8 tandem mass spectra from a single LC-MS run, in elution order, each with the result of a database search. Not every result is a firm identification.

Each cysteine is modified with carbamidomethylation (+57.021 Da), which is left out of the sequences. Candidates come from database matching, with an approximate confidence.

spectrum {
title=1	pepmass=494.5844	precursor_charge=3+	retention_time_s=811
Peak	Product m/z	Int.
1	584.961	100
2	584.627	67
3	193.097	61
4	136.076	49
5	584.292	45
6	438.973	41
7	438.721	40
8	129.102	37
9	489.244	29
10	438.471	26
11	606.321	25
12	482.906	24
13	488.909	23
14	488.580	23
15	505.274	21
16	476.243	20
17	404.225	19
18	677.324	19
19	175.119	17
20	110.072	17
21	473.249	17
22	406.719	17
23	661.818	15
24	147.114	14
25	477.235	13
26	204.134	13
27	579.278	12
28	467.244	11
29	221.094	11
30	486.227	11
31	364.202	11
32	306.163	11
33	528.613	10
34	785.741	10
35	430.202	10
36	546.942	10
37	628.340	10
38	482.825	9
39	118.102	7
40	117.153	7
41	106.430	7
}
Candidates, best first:
#1 KLRDDTM[+15.9949]TTTQR, very likely, 90%
Backbone bonds with an ion: 6 of 11; Organism: Pristionchus pacificus; Observed mass: 1480.731 Da
Peak annotations: y1 = 175.119; b5-NH3++ = 306.163; y3 = 404.225; b7-NH3++ = 430.202; b7++ = 438.721; precursor-CH4SO+++ = 473.249; precursor-H2O+++ = 488.580; precursor-NH3+++ = 488.909; b8++ = 489.244; y4 = 505.274; y5 = 606.321; b5 = 628.340; y11++ = 677.324

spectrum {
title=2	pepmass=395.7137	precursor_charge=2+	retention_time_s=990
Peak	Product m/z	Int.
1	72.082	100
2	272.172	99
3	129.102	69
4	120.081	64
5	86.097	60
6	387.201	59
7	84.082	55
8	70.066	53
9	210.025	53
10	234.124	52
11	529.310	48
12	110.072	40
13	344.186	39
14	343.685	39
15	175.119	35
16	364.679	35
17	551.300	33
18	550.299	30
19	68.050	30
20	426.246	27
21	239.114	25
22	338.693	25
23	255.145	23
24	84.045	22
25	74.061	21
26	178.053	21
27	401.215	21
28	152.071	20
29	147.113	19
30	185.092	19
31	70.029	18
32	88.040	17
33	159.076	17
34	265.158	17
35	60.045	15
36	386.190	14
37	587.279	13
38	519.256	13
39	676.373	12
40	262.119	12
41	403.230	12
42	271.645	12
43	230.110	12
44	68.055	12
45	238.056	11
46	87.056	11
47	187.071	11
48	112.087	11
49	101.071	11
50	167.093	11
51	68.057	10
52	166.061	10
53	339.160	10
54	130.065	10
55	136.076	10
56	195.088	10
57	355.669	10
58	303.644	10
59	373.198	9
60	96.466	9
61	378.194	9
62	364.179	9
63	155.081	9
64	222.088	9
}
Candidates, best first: unidentified
Observed mass: 789.413 Da

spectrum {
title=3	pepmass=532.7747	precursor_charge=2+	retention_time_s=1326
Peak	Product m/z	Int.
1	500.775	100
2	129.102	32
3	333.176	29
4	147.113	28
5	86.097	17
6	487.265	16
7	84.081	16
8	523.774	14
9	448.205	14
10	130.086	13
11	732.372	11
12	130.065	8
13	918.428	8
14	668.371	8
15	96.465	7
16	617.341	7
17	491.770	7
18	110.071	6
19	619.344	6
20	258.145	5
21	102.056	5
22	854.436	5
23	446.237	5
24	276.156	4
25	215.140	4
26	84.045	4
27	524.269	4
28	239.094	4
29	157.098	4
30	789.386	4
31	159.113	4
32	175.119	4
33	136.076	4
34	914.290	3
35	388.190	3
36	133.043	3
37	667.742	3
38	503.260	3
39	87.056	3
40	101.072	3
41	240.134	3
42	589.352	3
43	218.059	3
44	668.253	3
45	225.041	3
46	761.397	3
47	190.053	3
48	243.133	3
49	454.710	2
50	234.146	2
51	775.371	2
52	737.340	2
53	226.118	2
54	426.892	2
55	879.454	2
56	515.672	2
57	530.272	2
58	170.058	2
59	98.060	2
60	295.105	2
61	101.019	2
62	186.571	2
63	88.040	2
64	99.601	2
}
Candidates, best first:
#1 M[+15.9949]RVTIDGEK, likely, 80%
Observed mass: 1063.535 Da
Peak annotations: imm(E-H2O) = 84.045; imm(K-NH3) = 84.081; imm(L/I) = 86.097; imm(D) = 88.040; imm(E) = 102.056; y1-H2O = 129.102; y1-NH3 = 130.086; y1 = 147.113; y2-H2O = 258.145; y2 = 276.156; y3 = 333.176; y4 = 448.205; precursor-CH4SO++ = 500.775; precursor-H2O++ = 523.774; precursor-NH3++ = 524.269; a5 = 589.352; b5 = 617.341; b6-CH4SO = 668.371; b6 = 732.372; y7 = 761.397; b7 = 789.386; b8-CH4SO = 854.436; b8 = 918.428

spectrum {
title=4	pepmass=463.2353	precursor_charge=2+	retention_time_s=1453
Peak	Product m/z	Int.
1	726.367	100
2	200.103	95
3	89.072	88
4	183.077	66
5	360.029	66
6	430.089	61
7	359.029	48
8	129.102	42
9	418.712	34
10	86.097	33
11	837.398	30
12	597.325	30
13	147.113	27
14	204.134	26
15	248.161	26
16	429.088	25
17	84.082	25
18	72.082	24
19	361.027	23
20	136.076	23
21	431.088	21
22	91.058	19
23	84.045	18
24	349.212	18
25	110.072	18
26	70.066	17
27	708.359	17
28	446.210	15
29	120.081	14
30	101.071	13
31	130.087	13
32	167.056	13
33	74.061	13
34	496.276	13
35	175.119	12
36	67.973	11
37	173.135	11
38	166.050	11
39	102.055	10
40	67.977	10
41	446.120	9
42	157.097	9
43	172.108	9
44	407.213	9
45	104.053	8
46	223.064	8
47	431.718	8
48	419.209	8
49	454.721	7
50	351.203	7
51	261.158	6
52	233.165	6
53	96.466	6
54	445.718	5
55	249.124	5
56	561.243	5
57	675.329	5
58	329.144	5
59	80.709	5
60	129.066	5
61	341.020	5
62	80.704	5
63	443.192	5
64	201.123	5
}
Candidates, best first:
#1 AQETFTTK, near certain, 98%
Backbone bonds with an ion: 6 of 7; Organism: Pristionchus pacificus; Observed mass: 924.456 Da
Peak annotations: imm(T) = 74.061; imm(E-H2O) = 84.045; imm(K-NH3) = 84.082; imm(Q) = 101.071; imm(E) = 102.055; imm(F) = 120.081; y1-H2O = 129.102; y1-NH3 = 130.087; y1 = 147.113; a2 = 172.108; b2-NH3 = 183.077; b2 = 200.103; y2 = 248.161; b3 = 329.144; y3 = 349.212; y7-H2O++ = 418.712; precursor-NH3++ = 454.721; y4 = 496.276; y5 = 597.325; y6-H2O = 708.359; y6 = 726.367; y7-NH3 = 837.398

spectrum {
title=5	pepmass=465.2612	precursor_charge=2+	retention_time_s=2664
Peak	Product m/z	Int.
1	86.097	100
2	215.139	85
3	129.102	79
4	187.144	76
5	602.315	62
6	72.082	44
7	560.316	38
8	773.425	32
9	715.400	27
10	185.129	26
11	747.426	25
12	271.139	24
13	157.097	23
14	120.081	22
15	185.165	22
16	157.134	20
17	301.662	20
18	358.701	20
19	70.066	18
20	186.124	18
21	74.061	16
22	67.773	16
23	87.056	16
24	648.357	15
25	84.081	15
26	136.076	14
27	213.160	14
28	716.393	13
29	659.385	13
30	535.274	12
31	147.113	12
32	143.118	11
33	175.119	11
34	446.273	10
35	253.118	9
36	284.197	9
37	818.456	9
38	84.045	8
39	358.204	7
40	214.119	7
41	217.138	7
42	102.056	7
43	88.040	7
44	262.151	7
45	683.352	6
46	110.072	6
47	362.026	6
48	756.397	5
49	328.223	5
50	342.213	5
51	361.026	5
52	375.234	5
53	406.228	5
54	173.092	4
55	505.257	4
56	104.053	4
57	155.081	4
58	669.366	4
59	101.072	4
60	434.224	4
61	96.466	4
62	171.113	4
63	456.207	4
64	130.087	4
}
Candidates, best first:
#1 GVNVNALSR, very likely, 95%
Backbone bonds with an ion: 7 of 8; Organism: Pristionchus pacificus; Observed mass: 928.508 Da
Peak annotations: imm(V) = 72.082; imm(L/I) = 86.097; imm(N) = 87.056; a2 = 129.102; b2 = 157.097; y1 = 175.119; y2 = 262.151; b3 = 271.139; y3 = 375.234; y4 = 446.273; y5 = 560.316; y6 = 659.385; y7-NH3 = 756.397; y7 = 773.425

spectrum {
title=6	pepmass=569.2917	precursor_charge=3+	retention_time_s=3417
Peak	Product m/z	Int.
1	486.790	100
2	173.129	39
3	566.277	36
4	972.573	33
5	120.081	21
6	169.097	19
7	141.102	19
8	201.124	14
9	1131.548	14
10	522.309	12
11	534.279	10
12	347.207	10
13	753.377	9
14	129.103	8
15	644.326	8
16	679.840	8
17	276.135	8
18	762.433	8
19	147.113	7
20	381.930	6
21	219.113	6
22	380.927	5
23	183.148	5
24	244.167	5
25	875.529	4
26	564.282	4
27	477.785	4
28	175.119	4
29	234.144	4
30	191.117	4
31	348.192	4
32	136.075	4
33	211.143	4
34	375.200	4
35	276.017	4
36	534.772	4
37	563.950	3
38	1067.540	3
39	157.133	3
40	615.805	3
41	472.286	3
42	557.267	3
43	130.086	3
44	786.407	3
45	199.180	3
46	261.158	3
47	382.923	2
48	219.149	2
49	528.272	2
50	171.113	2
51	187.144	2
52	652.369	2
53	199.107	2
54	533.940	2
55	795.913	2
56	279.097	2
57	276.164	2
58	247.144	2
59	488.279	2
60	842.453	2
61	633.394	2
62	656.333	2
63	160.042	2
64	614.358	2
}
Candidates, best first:
#1 SLFAGVPTM[+15.9949]GDQNKPK, near certain, 99%
Backbone bonds with an ion: 9 of 15; Observed mass: 1704.853 Da
Peak annotations: imm(F) = 120.081; y1-H2O = 129.103; y1-NH3 = 130.086; y1 = 147.113; a2 = 173.129; b2 = 201.124; y2 = 244.167; internal-FAG = 276.135; b3 = 348.192; internal-FAGV = 375.200; y10-CH4SO++ = 534.279; y10-H2O++ = 557.267; y10++ = 566.277; y5 = 614.358; y11++ = 615.805; y12++ = 644.326; y13++ = 679.840; y14++ = 753.377; y7 = 786.407; y10 = 1131.548

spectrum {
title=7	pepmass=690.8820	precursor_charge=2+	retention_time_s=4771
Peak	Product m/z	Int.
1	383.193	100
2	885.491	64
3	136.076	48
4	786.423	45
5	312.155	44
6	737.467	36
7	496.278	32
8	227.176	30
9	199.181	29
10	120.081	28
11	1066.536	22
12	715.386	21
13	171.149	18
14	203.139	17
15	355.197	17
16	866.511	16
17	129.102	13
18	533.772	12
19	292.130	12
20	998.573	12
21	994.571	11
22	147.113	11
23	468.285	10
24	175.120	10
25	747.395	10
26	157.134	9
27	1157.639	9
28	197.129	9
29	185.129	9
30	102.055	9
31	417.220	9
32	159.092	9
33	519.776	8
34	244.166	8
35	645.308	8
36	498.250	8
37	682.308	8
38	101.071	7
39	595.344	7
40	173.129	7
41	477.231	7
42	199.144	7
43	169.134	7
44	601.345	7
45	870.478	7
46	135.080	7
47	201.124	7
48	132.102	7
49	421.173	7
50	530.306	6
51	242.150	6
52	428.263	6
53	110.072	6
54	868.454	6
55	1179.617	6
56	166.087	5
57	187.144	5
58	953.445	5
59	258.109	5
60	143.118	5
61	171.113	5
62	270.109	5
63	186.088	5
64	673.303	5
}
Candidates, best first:
#1 [-17.0265]-QSIALVPKGSQNR, toss-up, 60%
Observed mass: 1379.749 Da
Peak annotations: imm(Q) = 101.071; y1 = 175.120; b3 = 312.155; a4 = 355.197; b4 = 383.193; y3 = 417.220; a5 = 468.285; b5 = 496.278; b6 = 595.344; y7 = 786.423; y8 = 885.491; y9 = 998.573

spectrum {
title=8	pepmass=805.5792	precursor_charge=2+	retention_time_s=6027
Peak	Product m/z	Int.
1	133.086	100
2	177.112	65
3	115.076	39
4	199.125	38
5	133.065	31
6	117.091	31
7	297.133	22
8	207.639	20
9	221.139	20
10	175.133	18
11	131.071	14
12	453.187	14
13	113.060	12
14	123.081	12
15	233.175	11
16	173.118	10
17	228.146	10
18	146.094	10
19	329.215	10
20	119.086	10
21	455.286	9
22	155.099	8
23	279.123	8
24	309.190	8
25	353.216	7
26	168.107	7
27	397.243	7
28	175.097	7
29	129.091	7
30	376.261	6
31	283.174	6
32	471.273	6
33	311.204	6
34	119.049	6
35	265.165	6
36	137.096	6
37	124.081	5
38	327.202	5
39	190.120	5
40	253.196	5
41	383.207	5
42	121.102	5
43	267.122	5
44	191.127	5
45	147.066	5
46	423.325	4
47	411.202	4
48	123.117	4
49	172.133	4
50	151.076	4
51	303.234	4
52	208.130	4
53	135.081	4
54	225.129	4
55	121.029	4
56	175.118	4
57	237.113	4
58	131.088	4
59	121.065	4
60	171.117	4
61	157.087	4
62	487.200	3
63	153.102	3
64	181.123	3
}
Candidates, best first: no confident match
Observed mass: 1609.144 Da

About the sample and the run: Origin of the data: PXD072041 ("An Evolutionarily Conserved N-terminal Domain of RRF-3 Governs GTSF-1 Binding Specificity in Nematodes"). Organisms in this study: Caenorhabditis briggsae and Pristionchus pacificus. Enzyme: trypsin. MS/MS on Q Exactive Plus, fragmentation by HCD.